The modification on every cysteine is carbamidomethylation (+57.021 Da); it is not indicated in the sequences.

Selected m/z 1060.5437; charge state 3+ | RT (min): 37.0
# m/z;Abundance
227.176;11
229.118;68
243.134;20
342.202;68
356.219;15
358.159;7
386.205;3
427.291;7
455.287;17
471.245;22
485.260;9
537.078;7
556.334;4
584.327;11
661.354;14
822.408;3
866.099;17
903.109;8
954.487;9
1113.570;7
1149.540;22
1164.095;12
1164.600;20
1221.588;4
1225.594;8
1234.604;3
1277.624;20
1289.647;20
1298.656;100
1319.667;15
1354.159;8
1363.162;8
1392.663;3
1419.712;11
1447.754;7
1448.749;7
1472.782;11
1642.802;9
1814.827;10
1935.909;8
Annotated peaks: 1298.656 = y23^2; 229.118 = b2; 342.202 = b3; 1149.540 = y9; 1277.624 = y10; 1289.647 = y23-H2O^2; 243.134 = internal EI; 1164.600 = y20^2 13C; 455.287 = b4; 356.219 = internal EIL; 661.354 = y5; 1164.095 = y20^2; 584.327 = b5; 1419.712 = y25^2; 227.176 = internal IL; 1814.827 = y15; 954.487 = b9; 485.260 = internal EILE; 1642.802 = y13; 1354.159 = y24-H2O^2; 1363.162 = y24^2; 1113.570 = y19^2; 427.291 = a4; 556.334 = a5; 1392.663 = y11; 386.205 = y3-H2O
Top candidate: VEILEPGDTGLIKGDHLDKPEFDKEQEK (0.90)
PTMs: none
Chemical formula: C140H223N35O49
Calculated monoisotopic mass: 3178.6034 Da
Error: +1.8 ppm
Organism: Caulobacter vibrioides

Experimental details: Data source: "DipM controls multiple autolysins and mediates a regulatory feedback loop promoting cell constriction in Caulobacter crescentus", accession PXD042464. Organism: Caulobacter vibrioides. The protein sample was treated with trypsin for digestion. The measurements used Q Exactive Plus as the mass spectrometer and HCD for fragmentation.